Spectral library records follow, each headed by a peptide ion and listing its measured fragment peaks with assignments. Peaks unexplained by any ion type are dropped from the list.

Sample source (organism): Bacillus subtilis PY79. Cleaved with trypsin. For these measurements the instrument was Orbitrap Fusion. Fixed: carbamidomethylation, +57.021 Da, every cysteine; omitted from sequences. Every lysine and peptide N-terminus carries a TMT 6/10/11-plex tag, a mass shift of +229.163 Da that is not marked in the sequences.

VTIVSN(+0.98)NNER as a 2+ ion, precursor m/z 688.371
175.119 243 y1
230.171 999 intact tag
287.136 37 y2-NH3
301.245 167 a1
304.162 94 y2
329.240 151 b1
418.206 33 y3
430.288 149 b2
515.223 61 y4-NH3
515.379 30 a3
532.250 232 y4
543.373 161 b3
642.443 83 b4
729.469 31 b5
833.383 59 y7
844.502 63 b6
958.542 36 b7
1047.512 34 y9
Assignment confidence: almost certain

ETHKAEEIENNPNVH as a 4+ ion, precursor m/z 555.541
102.055 28 E immonium
110.071 167 H immonium
156.077 176 y1
212.103 112 int NP
230.171 329 intact tag
239.114 14 int TH
255.146 61 y2
311.172 51 int PNV
331.218 43 a1
359.214 95 b1
369.189 23 y3
460.262 78 b2
466.242 141 y4
569.326 228 a3
597.323 141 b3
687.389 20 int KAEE
694.332 21 y6
868.952 16 b11-NH3(2+)
926.586 121 a4
954.579 441 b4
1025.616 275 b5
1126.665 197 a6
1154.660 666 b6
1255.708 203 a7
1265.692 27 b7-H2O
1283.704 999 b7
1368.792 54 a8
1396.790 94 b8
1525.833 74 b9
1621.851 29 b10-H2O
1639.873 100 b10
1753.918 43 b11
Assignment confidence: almost certain

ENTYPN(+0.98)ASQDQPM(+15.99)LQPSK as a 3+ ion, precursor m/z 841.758
101.071 45 Q immonium
136.076 78 Y immonium
230.170 514 intact tag
284.124 40 int PN(+0.98)A
335.708 31 y4-H2O(2+)
358.180 70 int PM(+15.99)L
359.212 64 b1
371.155 20 int PN(+0.98)AS
376.276 337 y1
459.183 20 int SQDQ
463.309 115 y2
473.257 78 b2
486.238 69 int QPM(+15.99)L
542.351 32 y3-H2O
546.312 96 a3
556.294 41 b3-H2O
560.362 999 y3
574.304 257 b3
614.244 48 int PN(+0.98)ASQD
670.410 51 y4-H2O
671.395 152 y4-NH3
688.421 58 y4
709.373 192 a4
719.358 61 b4-H2O
737.368 500 b4
801.506 105 y5
834.417 31 b5
884.541 24 y6-CH4SO
949.449 232 b6
981.594 93 y7-CH4SO
992.488 28 a7
1020.488 120 b7
1045.596 32 y7
1107.519 39 b8
1350.604 79 b10
Assignment confidence: almost certain

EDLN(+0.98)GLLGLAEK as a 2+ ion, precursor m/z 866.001
102.055 36 E immonium
173.056 43 int N(+0.98)G
230.171 861 intact tag
331.219 98 a1
359.214 191 b1
376.277 627 y1
474.241 844 b2
505.320 192 y2
559.331 83 a3
576.357 286 y3
587.325 231 b3
689.442 61 y4
702.351 999 b4
731.379 40 a5
746.463 310 y5
759.375 213 b5
844.463 182 a6
859.547 155 y6
872.457 230 b6
957.545 71 a7
972.635 53 y7
985.542 135 b7
1011.639 37 y8-H2O
1029.653 600 y8
1042.564 209 b8
1127.652 74 y9-NH3
1144.679 178 y9
1155.646 84 b9
1226.683 58 b10
1257.761 58 y10
1355.730 34 b11
Assignment confidence: almost certain